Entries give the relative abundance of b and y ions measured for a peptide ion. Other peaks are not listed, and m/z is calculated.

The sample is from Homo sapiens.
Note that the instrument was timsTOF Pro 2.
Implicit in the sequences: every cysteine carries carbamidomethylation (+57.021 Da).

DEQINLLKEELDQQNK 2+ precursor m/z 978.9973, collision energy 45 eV
373.135 53 [b3]
486.219 77 [b4]
517.273 77 [y4]
713.346 13 [b6]
826.430 100 [b7]
1003.469 37 [y8]
1212.611 47 [b10]
1244.648 8 [y10]
1440.722 22 [b12]

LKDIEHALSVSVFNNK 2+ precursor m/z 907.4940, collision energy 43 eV
357.213 76 [b3]
522.267 85 [y4]
599.340 53 [b5]
736.399 100 [b6]
807.436 87 [y7]
894.468 25 [y8]
920.520 50 [b8]
1007.552 76 [y9]
1078.589 26 [y10]
1215.648 16 [y11]
1292.721 85 [b12]
1439.789 39 [b13]

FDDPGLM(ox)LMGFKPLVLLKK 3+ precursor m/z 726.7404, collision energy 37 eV
275.208 75 [y2]
378.130 51 [b3]
501.376 26 [y4]
600.444 41 [y5]
810.581 56 [y7]
852.519 76 [y15²⁺]
901.046 100 [y16²⁺]
958.559 53 [y17²⁺]
1016.073 27 [y18²⁺]

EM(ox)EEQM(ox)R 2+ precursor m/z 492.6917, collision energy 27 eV
277.085 100 [b2]
450.213 57 [y3]
579.255 65 [y4]
708.298 81 [y5]
855.333 41 [y6]

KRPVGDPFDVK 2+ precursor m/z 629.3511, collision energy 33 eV
246.181 16 [y2]
285.203 6 [b2]
361.208 27 [y3]
508.277 27 [y4]
605.329 54 [y5]
653.373 77 [b6]
720.356 8 [y6]
750.426 27 [b7]
777.378 28 [y7]
897.494 52 [b8]
973.499 21 [y9]
1012.521 100 [b9]
1111.589 26 [b10]